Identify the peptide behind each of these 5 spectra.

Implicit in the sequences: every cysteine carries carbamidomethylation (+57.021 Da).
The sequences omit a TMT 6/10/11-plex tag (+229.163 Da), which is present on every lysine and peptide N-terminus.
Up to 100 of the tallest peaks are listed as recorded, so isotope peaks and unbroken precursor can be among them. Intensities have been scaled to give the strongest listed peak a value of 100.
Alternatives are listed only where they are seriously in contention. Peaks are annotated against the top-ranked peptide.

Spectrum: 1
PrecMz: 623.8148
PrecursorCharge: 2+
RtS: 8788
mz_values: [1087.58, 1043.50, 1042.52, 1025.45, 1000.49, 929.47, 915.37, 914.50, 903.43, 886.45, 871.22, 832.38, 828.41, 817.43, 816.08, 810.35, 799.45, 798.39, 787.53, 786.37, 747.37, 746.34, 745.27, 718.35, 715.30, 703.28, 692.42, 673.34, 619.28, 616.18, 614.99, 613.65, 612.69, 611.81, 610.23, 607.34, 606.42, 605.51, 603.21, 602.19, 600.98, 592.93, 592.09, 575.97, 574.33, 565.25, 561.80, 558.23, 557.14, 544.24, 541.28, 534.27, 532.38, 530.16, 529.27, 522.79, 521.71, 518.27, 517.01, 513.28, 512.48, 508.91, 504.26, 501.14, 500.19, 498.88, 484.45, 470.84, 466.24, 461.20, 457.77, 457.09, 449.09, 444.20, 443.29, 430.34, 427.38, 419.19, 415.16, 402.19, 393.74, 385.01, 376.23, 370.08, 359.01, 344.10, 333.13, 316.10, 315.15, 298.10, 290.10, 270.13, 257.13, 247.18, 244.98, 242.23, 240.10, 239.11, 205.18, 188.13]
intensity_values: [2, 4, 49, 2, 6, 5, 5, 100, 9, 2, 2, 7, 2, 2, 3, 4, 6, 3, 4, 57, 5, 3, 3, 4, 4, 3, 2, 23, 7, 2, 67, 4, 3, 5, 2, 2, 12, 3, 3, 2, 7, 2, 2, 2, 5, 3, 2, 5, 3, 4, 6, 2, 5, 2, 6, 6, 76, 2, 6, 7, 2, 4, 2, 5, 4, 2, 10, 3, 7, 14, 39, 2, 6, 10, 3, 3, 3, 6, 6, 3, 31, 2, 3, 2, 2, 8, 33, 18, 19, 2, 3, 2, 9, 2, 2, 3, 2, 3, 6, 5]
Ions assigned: y1 +W at 205.18, y2 +Q at 333.13, y3 +Q at 461.20, y4 +L at 574.33, y5 +E at 703.28, b2 +EA at 430.34, b3 +N at 544.24, b4 +E at 673.34, b5 +L at 786.37, b6 +Q at 914.50, b7 +Q at 1042.52, y2-H2O at 315.15, y3-NH3 at 444.20, y6-H2O at 799.45, a2 at 402.19, a6 at 886.45, parent-H2O++ at 614.99, b5 M+1 at 787.53, b6 M+1 at 915.37, b7 M+1 at 1043.50
Putative IDs:
* EANELQQW (99%)

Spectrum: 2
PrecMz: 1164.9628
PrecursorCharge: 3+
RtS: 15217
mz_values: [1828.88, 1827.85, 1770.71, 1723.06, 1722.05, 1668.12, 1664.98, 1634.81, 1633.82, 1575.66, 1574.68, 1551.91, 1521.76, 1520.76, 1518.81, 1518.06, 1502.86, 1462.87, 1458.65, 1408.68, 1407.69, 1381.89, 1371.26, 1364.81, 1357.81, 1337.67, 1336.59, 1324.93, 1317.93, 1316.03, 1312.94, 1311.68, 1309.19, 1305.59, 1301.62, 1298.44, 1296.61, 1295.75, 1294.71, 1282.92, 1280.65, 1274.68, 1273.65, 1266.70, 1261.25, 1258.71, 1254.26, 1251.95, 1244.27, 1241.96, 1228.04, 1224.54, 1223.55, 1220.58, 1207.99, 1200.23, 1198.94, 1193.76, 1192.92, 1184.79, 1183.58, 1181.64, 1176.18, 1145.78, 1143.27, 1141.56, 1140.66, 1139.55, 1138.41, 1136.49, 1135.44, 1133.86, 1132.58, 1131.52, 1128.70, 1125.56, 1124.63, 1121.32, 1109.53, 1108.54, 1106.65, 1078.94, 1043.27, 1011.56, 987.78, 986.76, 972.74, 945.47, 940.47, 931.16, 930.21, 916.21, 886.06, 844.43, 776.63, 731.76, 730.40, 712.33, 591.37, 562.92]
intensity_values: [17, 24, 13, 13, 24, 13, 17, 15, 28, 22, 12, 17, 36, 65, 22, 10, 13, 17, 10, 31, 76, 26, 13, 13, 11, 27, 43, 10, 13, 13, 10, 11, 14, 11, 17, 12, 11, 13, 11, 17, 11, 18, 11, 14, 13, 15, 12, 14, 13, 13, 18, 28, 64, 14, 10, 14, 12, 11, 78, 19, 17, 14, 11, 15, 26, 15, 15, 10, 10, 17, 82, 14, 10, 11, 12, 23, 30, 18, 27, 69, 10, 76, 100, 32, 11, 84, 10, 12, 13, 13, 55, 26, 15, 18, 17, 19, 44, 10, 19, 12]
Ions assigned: y8 at 844.43, y9 +T at 945.47, y10 +Y at 1108.54, y11 +D at 1223.55, y12 +I at 1336.59, y13 +A at 1407.69, y14 +L at 1520.76, y15 +L at 1633.82, y16++ +H at 886.06, y17 +G at 1827.85, y23++ at 1184.79, y31++ at 1518.06, b6 at 730.40, b8 +PL at 940.47, b9 +A at 1011.56, b10 +I at 1124.63, b11 +G at 1181.64, b12 +L at 1294.71, b15 +SVA at 1551.91, b16 +L at 1664.98, b17 +G at 1722.05, b18++ +H at 930.21, b19++ +L at 986.76, b20++ +L at 1043.27, b21++ +A at 1078.94, b22++ +I at 1135.44, b23++ +D at 1192.92, b24++ +Y at 1274.68, b25++ +T at 1324.93, b29++ at 1518.81, b10-H2O at 1106.65, b14-H2O at 1462.87, y27++ or b13 at 1381.89, y10 M+1 at 1109.53, b10 M+1 at 1125.56, y11 M+1 at 1224.54, y12 M+1 at 1337.67, y13 M+1 at 1408.68, y14 M+1 at 1521.76, y15 M+1 at 1634.81, b17 M+1 at 1723.06, y17 M+1 at 1828.88
Putative IDs:
* DLGGSAPLAIGLSVALGHLLAIDYTGCGINPAR isolated at M+1 (99%)

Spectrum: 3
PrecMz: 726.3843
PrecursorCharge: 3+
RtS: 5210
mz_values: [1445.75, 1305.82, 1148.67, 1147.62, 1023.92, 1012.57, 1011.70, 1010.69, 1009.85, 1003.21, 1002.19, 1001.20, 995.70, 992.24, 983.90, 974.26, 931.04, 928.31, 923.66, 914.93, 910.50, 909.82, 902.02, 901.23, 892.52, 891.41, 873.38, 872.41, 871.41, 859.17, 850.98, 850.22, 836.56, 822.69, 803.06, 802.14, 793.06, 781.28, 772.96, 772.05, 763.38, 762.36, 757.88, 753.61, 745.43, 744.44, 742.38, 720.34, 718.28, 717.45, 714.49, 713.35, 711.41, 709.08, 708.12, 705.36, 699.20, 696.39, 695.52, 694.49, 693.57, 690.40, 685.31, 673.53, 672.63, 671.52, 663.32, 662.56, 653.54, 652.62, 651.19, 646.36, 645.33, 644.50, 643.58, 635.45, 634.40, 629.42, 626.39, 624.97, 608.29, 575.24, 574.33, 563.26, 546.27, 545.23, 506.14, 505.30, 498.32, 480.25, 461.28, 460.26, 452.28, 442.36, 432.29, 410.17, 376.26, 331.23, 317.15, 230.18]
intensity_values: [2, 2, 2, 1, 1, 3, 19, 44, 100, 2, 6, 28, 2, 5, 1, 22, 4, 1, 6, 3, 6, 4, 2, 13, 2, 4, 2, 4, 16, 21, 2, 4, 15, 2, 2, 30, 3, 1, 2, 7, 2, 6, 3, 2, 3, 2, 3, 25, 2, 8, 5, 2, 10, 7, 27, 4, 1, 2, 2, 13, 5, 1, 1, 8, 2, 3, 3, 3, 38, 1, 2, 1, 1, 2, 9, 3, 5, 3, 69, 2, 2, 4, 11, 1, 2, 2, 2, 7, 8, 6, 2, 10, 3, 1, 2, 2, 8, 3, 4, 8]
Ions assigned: y1 +K at 376.26, y2 +E at 505.30, y3 +E at 634.40, y4 +Q at 762.36, y5 +E at 891.41, y7 +GK at 1305.82, y7++ at 653.54, y10++ +PAE at 802.14, y11++ +N at 859.17, y12++ +E at 923.66, b1 +T at 331.23, b2 +E at 460.26, b3 +N at 574.33, b5 +PA at 742.38, b6 +E at 871.41, b8++ +GK at 643.58, b9++ +E at 708.12, b10++ +Q at 772.05, b11++ +E at 836.56, b12++ +E at 901.23, y4-NH3 at 745.43, b7-H2O at 910.50, a2 at 432.29, parent-H2O+++ at 720.34, b2 M+1 at 461.28, y2 M+1 at 506.14, b3 M+1 at 575.24, y4 M+1 at 763.38, b6 M+1 at 872.41, y5 M+1 at 892.52
Putative IDs:
* TENPAEGKEQEEK isolated at M+1 (85%)

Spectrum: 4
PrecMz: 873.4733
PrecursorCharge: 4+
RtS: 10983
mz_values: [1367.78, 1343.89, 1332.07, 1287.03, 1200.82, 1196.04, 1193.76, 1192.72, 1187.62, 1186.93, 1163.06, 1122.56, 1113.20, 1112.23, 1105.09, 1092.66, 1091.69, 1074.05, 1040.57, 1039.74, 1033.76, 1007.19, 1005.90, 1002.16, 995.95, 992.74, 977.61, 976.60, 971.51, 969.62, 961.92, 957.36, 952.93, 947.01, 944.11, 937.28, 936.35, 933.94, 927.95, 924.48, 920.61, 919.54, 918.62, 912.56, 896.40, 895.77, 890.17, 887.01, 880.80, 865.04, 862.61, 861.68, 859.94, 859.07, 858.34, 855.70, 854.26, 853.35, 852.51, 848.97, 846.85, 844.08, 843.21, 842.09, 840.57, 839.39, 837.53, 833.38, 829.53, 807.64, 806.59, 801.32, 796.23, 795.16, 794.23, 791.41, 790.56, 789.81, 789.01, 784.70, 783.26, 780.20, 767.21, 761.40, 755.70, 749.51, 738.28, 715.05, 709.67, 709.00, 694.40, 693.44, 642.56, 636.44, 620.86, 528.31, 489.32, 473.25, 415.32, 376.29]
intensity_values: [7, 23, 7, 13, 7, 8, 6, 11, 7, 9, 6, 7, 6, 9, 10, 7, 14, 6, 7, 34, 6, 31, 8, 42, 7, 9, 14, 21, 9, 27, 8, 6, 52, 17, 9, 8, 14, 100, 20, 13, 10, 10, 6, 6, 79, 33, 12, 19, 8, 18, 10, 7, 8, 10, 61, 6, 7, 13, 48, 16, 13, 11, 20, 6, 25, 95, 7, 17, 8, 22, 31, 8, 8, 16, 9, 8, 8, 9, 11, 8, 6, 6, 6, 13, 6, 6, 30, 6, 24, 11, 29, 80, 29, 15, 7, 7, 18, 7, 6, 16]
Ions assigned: y1 +K at 376.29, y2 +I at 489.32, y3 +F at 636.44, y4 +G at 693.44, y5 +I at 806.59, y6 +L at 919.54, y7 +G at 976.60, y8 +N(+0.98) at 1091.69, y9 +T at 1192.72, b3 +KIE at 829.53, b3++ at 415.32, b5++ +PE at 528.31, b7++ +LD at 642.56, b12++ at 843.21, b15++ +TSH at 1005.90, b17+++ +DS at 738.28, b19++ +ST at 1200.82, b20+++ +N(+0.98) at 839.39, b21++ +G at 1287.03, b21+++ at 858.34, b23+++ +LI at 933.94, y4 M+1 at 694.40, y7 M+1 at 977.61, y8 M+1 at 1092.66, y9 M+1 at 1193.76
Putative IDs:
* KIEPELDGSSAVTSHDSSTN(+0.98)GLIGFIK (85%)

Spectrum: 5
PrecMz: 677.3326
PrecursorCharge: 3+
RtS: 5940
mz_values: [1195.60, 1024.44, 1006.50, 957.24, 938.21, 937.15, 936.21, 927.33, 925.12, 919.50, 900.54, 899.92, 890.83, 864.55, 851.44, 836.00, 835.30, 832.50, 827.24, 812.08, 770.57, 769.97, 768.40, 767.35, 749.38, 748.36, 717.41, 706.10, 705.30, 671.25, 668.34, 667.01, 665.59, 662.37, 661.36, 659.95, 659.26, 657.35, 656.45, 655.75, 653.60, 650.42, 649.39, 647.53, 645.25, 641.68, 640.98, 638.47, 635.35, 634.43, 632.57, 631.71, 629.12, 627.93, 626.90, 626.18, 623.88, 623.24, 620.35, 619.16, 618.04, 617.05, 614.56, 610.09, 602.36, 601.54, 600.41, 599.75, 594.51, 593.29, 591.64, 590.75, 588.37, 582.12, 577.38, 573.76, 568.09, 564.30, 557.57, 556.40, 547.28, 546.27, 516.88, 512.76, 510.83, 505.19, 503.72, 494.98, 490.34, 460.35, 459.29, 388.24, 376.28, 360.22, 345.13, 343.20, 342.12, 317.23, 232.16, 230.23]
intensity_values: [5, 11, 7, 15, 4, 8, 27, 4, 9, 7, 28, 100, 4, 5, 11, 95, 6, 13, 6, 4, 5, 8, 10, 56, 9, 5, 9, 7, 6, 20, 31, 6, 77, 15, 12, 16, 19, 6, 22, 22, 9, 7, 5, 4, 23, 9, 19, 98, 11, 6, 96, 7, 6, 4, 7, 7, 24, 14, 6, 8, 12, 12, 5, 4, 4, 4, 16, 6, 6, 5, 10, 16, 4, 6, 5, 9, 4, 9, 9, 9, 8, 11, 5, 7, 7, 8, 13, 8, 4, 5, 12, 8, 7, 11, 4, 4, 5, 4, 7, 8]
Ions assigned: y2 +NV at 232.16, y3 +Q at 360.22, y4 +K at 717.41, y5 +D at 832.50, y6 +S at 919.50, y9++ +PCS at 632.57, b3 +AEY at 593.29, b5 +SS at 767.35, b6 +P at 864.55, b7 +C at 1024.44, b7++ at 512.76, b8++ +S at 556.40, b11++ +SDK at 836.00, b12++ +Q at 899.92, b13++ +N at 957.24, b4-H2O at 662.37, b5-H2O at 749.38, b9-H2O++ at 590.75, y7++ or b7-H2O++ at 503.72, b5 M+1 at 768.40
Putative IDs:
* AEYSSPCSSDKQNV (99%)

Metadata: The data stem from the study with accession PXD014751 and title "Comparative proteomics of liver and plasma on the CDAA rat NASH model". The sample was obtained from Rattus norvegicus. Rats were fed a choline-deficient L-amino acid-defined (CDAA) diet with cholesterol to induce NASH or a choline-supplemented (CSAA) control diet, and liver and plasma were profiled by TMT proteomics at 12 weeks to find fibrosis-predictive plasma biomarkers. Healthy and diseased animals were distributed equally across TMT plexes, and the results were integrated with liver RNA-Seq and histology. Conditions of this sample: strain: Han Wistar (RjHan:WI); time: 12 weeks on diet; diet: CDAA and CSAA animals mixed in one TMT plex. Proteins were proteolysed with trypsin. Instrument = Orbitrap Fusion Lumos; fragmentation = CID. Low-resolution MS/MS; allow 0.5 m/z on fragment masses.